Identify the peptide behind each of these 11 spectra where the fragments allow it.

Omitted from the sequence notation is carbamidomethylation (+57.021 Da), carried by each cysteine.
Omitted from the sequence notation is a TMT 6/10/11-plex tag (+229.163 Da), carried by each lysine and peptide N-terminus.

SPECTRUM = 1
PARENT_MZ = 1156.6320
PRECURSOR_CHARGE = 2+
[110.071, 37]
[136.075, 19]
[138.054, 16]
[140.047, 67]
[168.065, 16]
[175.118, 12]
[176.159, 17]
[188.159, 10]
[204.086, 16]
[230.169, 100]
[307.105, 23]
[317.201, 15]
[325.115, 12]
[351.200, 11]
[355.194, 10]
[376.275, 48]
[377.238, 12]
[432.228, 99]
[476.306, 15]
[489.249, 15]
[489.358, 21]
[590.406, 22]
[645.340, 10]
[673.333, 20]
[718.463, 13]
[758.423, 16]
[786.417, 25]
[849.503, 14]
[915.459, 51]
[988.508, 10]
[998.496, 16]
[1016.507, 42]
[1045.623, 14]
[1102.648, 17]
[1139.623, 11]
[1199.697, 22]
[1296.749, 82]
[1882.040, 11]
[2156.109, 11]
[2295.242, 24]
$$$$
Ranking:
* SDGPSLETPPGPVMQTLK (firm, 99%)
What each peak is: 230.169 intact tag, 317.201 b1, 351.200 PGPV internal, 355.194 GPSL internal, 376.275 y1, 432.228 b2, 489.249 b3, 489.358 y2, 590.406 y3, 645.340 a5, 673.333 b5, 718.463 y4, 758.423 a6, 786.417 b6, 849.503 y5, 915.459 b7, 988.508 a8, 998.496 b8-H2O, 1016.507 b8, 1045.623 y7, 1102.648 y8, 1199.697 y9, 1296.749 y10

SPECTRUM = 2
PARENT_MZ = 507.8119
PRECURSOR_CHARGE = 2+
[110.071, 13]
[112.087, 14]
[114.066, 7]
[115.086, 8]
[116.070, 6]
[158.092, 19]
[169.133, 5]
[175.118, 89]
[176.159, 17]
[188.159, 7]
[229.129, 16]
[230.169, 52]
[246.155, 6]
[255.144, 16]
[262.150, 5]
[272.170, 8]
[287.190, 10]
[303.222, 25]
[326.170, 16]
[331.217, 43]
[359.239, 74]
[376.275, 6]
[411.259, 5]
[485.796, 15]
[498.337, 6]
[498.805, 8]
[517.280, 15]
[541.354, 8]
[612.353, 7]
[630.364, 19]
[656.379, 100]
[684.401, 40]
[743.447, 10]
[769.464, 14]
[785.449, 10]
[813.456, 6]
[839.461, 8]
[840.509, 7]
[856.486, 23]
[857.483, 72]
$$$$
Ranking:
* TPLDIAR (good, 85%)
What each peak is: 112.087 immonium R-NH3, 158.092 y1-NH3, 175.118 y1, 229.129 y2-NH3, 230.169 intact tag, 246.155 y2, 303.222 a1, 326.170 PLD internal, 331.217 b1, 359.239 y3, 498.805 precursor-H2O 2+, 541.354 b3, 656.379 b4, 684.401 y6, 769.464 b5

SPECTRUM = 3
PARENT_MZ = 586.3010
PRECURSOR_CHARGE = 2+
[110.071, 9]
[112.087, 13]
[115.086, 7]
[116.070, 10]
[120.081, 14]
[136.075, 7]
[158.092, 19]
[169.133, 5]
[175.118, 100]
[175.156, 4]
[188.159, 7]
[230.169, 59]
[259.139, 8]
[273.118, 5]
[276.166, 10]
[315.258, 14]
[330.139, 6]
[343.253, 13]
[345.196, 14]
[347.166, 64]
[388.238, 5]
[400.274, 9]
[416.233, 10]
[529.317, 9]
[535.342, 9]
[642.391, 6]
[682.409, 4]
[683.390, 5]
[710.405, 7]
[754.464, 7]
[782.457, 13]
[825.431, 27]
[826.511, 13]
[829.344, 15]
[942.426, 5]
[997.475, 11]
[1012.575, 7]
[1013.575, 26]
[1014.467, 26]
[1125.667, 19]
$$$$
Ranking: not identified

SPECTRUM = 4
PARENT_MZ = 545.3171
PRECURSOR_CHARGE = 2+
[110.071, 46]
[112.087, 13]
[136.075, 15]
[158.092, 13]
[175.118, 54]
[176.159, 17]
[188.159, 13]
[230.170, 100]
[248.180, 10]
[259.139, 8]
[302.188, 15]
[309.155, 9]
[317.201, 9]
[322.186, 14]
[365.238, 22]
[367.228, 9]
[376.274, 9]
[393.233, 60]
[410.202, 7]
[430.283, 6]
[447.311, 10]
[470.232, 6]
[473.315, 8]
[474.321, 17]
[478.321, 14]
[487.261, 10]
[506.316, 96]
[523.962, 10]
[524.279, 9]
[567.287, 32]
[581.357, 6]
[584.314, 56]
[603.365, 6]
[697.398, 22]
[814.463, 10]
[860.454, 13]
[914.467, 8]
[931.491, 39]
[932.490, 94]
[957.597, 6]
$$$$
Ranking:
* YLPPNTR (good, 85%)
What each peak is: 112.087 immonium R-NH3, 136.075 immonium Y, 158.092 y1-NH3, 175.118 y1, 230.170 intact tag, 259.139 y2-NH3, 309.155 PPN internal, 365.238 a1, 393.233 b1, 410.202 PPNT internal, 470.232 y4-NH3, 478.321 a2, 487.261 y4, 506.316 b2, 567.287 y5-NH3, 584.314 y5, 603.365 b3, 697.398 y6, 814.463 b5

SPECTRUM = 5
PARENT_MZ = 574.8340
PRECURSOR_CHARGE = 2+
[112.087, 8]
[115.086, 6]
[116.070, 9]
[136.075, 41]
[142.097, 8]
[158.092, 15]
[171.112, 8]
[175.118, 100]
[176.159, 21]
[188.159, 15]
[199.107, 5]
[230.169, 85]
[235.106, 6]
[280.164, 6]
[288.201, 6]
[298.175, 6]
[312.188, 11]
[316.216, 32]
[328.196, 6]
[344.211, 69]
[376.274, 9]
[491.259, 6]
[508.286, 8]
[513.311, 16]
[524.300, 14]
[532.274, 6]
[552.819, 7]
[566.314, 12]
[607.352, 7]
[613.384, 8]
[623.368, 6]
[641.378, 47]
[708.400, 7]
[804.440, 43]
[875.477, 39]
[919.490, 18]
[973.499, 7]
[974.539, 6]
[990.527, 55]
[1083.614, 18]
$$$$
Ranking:
* NPTVYAVR (firm, 98%)
What each peak is: 112.087 immonium R-NH3, 136.075 immonium Y, 158.092 y1-NH3, 171.112 AV internal, 175.118 y1, 199.107 PT internal, 230.169 intact tag, 235.106 YA internal, 280.164 PTV-H2O internal, 298.175 PTV internal, 316.216 a1, 328.196 y3-NH3, 344.211 b1, 491.259 y4-NH3, 508.286 y4, 524.300 b3-H2O, 532.274 PTVYA internal, 566.314 precursor-NH3 2+, 607.352 y5, 613.384 a4, 623.368 b4-H2O, 641.378 b4, 708.400 y6, 804.440 b5, 875.477 b6, 974.539 b7

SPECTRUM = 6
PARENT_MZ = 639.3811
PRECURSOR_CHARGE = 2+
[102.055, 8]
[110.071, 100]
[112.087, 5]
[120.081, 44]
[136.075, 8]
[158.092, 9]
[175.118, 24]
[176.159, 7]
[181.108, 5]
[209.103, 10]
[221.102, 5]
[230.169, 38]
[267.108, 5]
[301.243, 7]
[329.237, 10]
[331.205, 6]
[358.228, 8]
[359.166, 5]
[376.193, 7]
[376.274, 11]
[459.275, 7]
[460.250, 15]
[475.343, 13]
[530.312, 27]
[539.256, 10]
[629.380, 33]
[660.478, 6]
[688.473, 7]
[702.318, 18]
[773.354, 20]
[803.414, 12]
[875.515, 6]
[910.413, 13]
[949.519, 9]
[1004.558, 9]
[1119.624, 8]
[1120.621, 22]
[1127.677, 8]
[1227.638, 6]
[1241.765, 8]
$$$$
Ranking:
* VMVEDVK (speculative, 25%)
What each peak is: 102.055 immonium E, 230.169 intact tag, 301.243 a1, 329.237 b1, 376.274 y1, 475.343 y2, 803.414 b5, 949.519 y6

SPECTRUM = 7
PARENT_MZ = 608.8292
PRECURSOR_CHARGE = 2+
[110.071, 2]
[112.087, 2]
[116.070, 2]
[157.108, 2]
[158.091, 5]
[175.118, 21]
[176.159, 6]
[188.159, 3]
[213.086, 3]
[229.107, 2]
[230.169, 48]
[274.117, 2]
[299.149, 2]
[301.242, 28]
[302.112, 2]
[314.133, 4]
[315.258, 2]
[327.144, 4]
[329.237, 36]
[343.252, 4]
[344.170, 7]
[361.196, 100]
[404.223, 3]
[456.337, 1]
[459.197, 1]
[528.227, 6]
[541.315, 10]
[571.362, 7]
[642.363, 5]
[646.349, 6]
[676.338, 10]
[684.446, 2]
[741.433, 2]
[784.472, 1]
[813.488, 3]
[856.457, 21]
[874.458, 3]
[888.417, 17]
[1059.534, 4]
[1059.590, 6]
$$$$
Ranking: none found

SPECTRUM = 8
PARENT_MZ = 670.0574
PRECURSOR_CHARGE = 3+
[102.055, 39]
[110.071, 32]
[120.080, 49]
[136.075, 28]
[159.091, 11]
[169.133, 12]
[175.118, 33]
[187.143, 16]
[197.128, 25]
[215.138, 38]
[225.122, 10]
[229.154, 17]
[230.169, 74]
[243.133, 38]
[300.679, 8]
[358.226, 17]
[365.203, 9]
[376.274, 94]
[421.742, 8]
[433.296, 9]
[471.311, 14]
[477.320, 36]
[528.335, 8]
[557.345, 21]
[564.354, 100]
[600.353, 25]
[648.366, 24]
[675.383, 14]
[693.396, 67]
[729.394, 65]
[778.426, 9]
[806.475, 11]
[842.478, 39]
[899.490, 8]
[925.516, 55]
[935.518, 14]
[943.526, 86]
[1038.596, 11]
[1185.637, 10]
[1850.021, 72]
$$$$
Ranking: not identified

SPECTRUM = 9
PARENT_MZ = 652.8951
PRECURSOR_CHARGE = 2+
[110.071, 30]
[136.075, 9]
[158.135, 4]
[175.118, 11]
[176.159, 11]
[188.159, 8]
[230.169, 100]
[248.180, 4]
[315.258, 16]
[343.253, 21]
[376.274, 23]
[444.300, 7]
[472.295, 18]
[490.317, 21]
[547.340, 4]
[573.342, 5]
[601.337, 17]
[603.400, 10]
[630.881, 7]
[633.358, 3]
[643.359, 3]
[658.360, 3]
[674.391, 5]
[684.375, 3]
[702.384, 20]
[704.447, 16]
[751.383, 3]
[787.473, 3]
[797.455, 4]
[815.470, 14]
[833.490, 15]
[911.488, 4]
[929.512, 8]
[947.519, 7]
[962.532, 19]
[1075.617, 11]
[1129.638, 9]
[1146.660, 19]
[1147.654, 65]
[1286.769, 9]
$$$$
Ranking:
* LEETINK (good, 95%)
What each peak is: 230.169 intact tag, 315.258 a1, 343.253 b1, 376.274 y1, 444.300 a2, 472.295 b2, 490.317 y2, 573.342 a3, 601.337 b3, 603.400 y3, 674.391 a4, 684.375 b4-H2O, 702.384 b4, 704.447 y4, 787.473 a5, 797.455 b5-H2O, 815.470 b5, 833.490 y5, 929.512 b6, 962.532 y6

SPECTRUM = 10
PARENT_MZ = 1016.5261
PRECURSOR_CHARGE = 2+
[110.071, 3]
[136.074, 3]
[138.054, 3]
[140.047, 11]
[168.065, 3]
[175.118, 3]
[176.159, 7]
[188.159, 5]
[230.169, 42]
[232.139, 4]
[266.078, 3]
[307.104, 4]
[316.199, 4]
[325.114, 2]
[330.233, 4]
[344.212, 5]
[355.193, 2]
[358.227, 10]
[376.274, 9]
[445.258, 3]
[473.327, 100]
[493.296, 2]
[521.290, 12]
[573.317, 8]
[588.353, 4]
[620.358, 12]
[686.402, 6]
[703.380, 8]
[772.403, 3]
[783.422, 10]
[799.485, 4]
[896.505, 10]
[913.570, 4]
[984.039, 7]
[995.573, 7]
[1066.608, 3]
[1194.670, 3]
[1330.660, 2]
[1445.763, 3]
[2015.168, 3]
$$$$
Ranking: unidentified

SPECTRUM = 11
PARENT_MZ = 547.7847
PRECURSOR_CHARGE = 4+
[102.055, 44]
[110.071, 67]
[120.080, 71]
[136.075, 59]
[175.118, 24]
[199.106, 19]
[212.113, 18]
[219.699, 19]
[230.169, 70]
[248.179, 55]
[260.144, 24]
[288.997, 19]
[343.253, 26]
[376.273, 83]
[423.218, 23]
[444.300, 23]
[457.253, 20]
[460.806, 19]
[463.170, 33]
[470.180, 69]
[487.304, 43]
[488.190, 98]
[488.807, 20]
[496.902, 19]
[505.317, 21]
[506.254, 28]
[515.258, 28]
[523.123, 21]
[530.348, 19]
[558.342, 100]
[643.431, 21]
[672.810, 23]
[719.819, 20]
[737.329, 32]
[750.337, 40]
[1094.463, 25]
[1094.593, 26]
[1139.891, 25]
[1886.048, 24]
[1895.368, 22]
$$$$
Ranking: unassigned

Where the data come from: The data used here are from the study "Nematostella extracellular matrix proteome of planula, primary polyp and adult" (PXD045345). Species: Nematostella vectensis. The protein sample was treated with trypsin for digestion. What were the spectra measured on? Q Exactive.